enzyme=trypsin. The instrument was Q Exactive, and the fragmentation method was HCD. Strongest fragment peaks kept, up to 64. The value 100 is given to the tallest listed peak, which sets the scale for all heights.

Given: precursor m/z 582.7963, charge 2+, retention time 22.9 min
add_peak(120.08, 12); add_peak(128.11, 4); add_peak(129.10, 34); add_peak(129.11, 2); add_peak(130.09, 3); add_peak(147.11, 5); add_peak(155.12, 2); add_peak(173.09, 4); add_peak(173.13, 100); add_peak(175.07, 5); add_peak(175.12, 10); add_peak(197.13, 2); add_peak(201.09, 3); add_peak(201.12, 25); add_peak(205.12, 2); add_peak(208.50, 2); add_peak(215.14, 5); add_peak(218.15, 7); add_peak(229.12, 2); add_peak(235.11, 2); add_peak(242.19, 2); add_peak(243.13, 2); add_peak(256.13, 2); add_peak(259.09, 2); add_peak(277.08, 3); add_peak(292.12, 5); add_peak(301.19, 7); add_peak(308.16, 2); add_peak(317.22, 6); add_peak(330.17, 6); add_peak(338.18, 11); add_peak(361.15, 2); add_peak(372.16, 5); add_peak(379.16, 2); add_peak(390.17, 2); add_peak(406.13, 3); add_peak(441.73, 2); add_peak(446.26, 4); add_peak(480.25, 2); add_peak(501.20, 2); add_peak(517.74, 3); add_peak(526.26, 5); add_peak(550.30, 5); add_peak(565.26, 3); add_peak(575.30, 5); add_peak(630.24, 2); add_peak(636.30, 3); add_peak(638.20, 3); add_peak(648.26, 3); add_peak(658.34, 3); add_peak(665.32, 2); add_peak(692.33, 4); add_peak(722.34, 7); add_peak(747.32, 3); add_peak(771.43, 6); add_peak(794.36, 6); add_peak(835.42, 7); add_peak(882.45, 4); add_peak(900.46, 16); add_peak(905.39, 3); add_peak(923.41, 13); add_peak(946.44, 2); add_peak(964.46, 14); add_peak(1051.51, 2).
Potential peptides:
1. TVELM[Oxidation]EEVAK, 99%
Molecular formula: C49H85N11O19S
Calculated mass: 1163.5744 Da
Error: +3.1 ppm
Matched intensity: 64%
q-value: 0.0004
Order taken from the database: T1-V2
Interpreted peaks:
add_peak(120.08, 12) "?"; add_peak(128.11, 4) "?"; add_peak(129.10, 34) "y1-H2O"; add_peak(129.11, 2) "?"; add_peak(130.09, 3) "y1-NH3"; add_peak(147.11, 5) "y1"; add_peak(155.12, 2) "?"; add_peak(173.09, 4) "?"; add_peak(173.13, 100) "a2"; add_peak(175.07, 5) "?"; add_peak(175.12, 10) "?"; add_peak(197.13, 2) "?"; add_peak(201.09, 3) "?"; add_peak(201.12, 25) "b2"; add_peak(205.12, 2) "?"; add_peak(208.50, 2) "?"; add_peak(215.14, 5) "int(EL-CO)"; add_peak(218.15, 7) "y2"; add_peak(229.12, 2) "int(VE)"; add_peak(235.11, 2) "?"; add_peak(242.19, 2) "?"; add_peak(243.13, 2) "int(EL)"; add_peak(256.13, 2) "?"; add_peak(259.09, 2) "int(EE)"; add_peak(277.08, 3) "int(M[Oxidation]E)"; add_peak(292.12, 5) "?"; add_peak(301.19, 7) "?"; add_peak(308.16, 2) "?"; add_peak(317.22, 6) "y3"; add_peak(330.17, 6) "b3"; add_peak(338.18, 11) "?"; add_peak(361.15, 2) "?"; add_peak(372.16, 5) "int(ELM[Oxidation]-H2O)"; add_peak(379.16, 2) "?"; add_peak(390.17, 2) "int(ELM[Oxidation])"; add_peak(406.13, 3) "int(M[Oxidation]EE)"; add_peak(441.73, 2) "?"; add_peak(446.26, 4) "y4"; add_peak(480.25, 2) "?"; add_peak(501.20, 2) "?"; add_peak(517.74, 3) "?"; add_peak(526.26, 5) "?"; add_peak(550.30, 5) "?"; add_peak(565.26, 3) "?"; add_peak(575.30, 5) "y5"; add_peak(630.24, 2) "?"; add_peak(636.30, 3) "?"; add_peak(638.20, 3) "?"; add_peak(648.26, 3) "?"; add_peak(658.34, 3) "y6-CH4SO"; add_peak(665.32, 2) "?"; add_peak(692.33, 4) "?"; add_peak(722.34, 7) "y6"; add_peak(747.32, 3) "?"; add_peak(771.43, 6) "y7-CH4SO"; add_peak(794.36, 6) "?"; add_peak(835.42, 7) "y7"; add_peak(882.45, 4) "?"; add_peak(900.46, 16) "y8-CH4SO"; add_peak(905.39, 3) "?"; add_peak(923.41, 13) "?"; add_peak(946.44, 2) "y8-H2O"; add_peak(964.46, 14) "y8"; add_peak(1051.51, 2) "?".